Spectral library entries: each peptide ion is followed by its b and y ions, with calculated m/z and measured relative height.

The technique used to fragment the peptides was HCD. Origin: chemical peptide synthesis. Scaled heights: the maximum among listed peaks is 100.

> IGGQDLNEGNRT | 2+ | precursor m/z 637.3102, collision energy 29
120.066; 10 = y(1) / 171.113; 39 = b(2) / 276.167; 12 = y(2) / 356.193; 14 = b(4) / 390.210; 10 = y(3)
447.231; 50 = y(4) / 471.220; 33 = b(5) / 576.274; 57 = y(5) / 577.781; 13 = b(11)++ / 580.768; 15 = y(11)++
584.304; 16 = b(6) / 690.317; 100 = y(6) / 803.401; 48 = y(7) / 918.428; 91 = y(8) / 1103.508; 20 = y(10)
1160.529; 70 = y(11)

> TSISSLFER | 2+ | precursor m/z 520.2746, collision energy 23
175.119; 8 = y(1) / 189.087; 40 = b(2) / 302.171; 9 = b(3) / 389.203; 10 = b(4) / 426.235; 14 = y(7)++
451.230; 14 = y(3) / 469.751; 4 = y(8)++ / 564.314; 9 = y(4) / 651.346; 26 = y(5) / 738.378; 100 = y(6)
851.462; 46 = y(7) / 938.494; 7 = y(8)

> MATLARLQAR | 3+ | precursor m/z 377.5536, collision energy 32
175.119; 49 = y(1) / 203.085; 8 = b(2) / 246.156; 4 = y(2) / 304.133; 1 = b(3) / 357.722; 18 = y(6)++
374.215; 6 = y(3) / 414.264; 22 = y(7)++ / 464.788; 74 = y(8)++ / 487.299; 16 = y(4) / 500.307; 100 = y(9)++
714.437; 1 = y(6)

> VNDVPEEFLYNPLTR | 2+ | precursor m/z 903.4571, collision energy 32
175.119; 3 = y(1) / 214.119; 11 = b(2) / 276.167; 2 = y(2) / 329.146; 79 = b(3) / 428.214; 5 = b(4)
486.303; 11 = y(4) / 600.346; 11 = y(5) / 689.854; 12 = y(11)++ / 739.388; 1 = y(12)++ / 763.410; 15 = y(6)
783.352; 1 = b(7) / 876.494; 11 = y(7) / 1023.562; 14 = y(8) / 1152.605; 9 = y(9) / 1281.647; 6 = y(10)
1378.700; 100 = y(11) / 1477.769; 1 = y(12) / 1592.796; 2 = y(13)

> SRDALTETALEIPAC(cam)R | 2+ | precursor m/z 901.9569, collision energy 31
175.119; 53 = y(1) / 244.140; 17 = b(2) / 359.167; 53 = b(3) / 503.239; 40 = y(4) / 616.324; 93 = y(5)
929.487; 21 = y(8) / 1030.535; 43 = y(9) / 1187.590; 100 = b(11) / 1300.674; 17 = b(12) / 1444.746; 16 = y(13)

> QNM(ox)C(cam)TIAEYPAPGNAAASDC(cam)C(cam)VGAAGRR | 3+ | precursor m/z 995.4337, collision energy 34
175.119; 9 = y(1) / 243.109; 4 = b(2) / 503.737; 11 = y(9)++ / 640.285; 5 = y(12)++ / 711.322; 4 = y(14)++
768.344; 3 = y(15)++ / 845.381; 36 = y(17)++ / 880.899; 8 = y(18)++ / 929.426; 100 = y(19)++ / 1006.467; 16 = y(9)
1010.957; 41 = y(20)++ / 1075.479; 23 = y(21)++ / 1110.997; 24 = y(22)++